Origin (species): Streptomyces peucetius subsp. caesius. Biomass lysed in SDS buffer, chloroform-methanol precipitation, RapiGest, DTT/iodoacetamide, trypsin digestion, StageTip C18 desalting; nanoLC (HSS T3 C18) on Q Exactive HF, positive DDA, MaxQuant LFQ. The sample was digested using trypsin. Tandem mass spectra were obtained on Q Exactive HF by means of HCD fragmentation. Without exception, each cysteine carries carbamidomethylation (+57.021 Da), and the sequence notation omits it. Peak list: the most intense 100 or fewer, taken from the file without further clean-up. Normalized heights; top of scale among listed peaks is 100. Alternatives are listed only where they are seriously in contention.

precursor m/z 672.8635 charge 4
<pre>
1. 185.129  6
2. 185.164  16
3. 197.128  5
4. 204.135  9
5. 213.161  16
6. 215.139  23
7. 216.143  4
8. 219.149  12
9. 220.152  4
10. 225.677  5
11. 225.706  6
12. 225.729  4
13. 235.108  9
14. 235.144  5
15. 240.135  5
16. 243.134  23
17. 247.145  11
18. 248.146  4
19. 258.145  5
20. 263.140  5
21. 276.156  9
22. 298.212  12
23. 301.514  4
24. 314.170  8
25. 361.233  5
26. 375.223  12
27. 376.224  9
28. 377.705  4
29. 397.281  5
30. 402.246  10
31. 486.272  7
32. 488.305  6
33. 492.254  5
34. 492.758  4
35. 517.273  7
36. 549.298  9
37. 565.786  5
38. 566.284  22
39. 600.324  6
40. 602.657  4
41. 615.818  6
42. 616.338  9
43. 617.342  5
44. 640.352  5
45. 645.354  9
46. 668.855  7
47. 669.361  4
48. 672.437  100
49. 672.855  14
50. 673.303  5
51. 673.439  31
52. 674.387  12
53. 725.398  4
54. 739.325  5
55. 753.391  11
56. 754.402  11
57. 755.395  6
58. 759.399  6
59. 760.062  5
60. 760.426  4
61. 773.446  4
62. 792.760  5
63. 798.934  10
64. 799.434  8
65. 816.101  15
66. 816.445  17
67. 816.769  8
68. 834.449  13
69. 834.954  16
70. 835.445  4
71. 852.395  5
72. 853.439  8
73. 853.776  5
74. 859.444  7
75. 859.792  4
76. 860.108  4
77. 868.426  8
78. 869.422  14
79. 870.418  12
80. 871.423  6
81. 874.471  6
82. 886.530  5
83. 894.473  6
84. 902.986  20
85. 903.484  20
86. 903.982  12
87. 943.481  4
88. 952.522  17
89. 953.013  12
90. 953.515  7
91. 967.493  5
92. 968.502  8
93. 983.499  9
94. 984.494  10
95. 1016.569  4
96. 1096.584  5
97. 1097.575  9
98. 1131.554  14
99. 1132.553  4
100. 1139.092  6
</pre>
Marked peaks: no ion series assigned
Proposed peptide: no reliable match
Measured neutral mass: 2687.425 Da